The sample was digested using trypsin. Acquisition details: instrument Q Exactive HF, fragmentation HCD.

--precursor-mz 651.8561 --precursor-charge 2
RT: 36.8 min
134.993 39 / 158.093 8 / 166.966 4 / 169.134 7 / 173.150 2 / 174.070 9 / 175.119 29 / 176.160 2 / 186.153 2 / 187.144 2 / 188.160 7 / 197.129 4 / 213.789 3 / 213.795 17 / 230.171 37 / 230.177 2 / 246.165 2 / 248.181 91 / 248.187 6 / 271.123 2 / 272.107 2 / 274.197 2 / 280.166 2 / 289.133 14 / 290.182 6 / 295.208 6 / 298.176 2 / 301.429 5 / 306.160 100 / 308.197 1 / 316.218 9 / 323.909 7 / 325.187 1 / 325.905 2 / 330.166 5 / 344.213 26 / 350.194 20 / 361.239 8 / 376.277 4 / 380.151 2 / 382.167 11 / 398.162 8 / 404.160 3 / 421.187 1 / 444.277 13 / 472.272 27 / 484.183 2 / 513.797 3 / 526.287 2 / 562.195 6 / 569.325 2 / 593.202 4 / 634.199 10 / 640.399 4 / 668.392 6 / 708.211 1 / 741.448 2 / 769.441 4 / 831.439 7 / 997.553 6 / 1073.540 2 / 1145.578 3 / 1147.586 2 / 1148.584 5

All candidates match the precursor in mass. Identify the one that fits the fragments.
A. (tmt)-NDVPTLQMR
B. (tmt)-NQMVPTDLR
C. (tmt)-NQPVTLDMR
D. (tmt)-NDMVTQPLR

Option C. Count the b and y ions that match: 4 for A, 4 for B, 10 for C and 2 for D.

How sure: 99%
Labelled peaks: y1-NH3 = 158.09, PV-CO internal = 169.13, y1 = 175.12, PV internal = 197.13, whole tag = 230.17, PVT-H2O internal = 280.17, y2-NH3 = 289.13, PVT internal = 298.18, y2 = 306.16, a1 = 316.22, QPV internal = 325.19, TLD internal = 330.17, b1 = 344.21, y3-NH3 = 404.16, y3 = 421.19, a2 = 444.28, b2 = 472.27, PVTLD internal = 526.29, b3 = 569.33, a4 = 640.40, b4 = 668.39, a5 = 741.45, b5 = 769.44, y7 = 831.44, b7 = 997.55